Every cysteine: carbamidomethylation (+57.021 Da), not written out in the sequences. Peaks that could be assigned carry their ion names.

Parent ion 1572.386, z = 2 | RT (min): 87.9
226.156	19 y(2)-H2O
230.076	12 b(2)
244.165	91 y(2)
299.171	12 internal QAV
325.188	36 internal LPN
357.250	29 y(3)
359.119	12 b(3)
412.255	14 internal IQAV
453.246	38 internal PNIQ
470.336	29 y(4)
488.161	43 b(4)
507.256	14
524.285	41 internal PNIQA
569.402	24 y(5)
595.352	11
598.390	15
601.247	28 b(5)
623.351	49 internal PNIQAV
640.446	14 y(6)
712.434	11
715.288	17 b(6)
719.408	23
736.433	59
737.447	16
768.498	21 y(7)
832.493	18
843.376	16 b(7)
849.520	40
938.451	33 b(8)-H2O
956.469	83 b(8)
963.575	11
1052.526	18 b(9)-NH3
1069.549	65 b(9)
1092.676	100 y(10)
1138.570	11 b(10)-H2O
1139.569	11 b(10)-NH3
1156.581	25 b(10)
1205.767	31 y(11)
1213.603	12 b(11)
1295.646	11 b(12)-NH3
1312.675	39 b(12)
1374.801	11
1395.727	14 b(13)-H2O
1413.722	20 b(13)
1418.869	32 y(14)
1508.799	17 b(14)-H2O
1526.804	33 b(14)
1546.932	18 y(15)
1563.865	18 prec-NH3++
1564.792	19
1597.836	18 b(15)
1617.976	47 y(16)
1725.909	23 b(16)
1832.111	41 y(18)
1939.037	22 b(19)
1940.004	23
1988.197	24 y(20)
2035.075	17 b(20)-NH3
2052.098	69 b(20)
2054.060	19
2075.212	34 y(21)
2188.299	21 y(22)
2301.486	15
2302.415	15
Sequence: NDEELNKLLSGVTIAQGGVLPNIQAVLLPK (very high)
Elemental formula: C140H239N37O44
Theoretical neutral mass: 3142.7602 Da
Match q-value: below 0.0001
Protein: Histone H2A (DPMN_003382, A0A9D4NJW2)
Protein's organism: Dreissena polymorpha
Measured neutral mass: 3142.757 Da

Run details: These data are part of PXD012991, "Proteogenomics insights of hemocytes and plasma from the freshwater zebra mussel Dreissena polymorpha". Organism: Dreissena polymorpha. Peptides were generated by digestion with trypsin. Run on Q Exactive.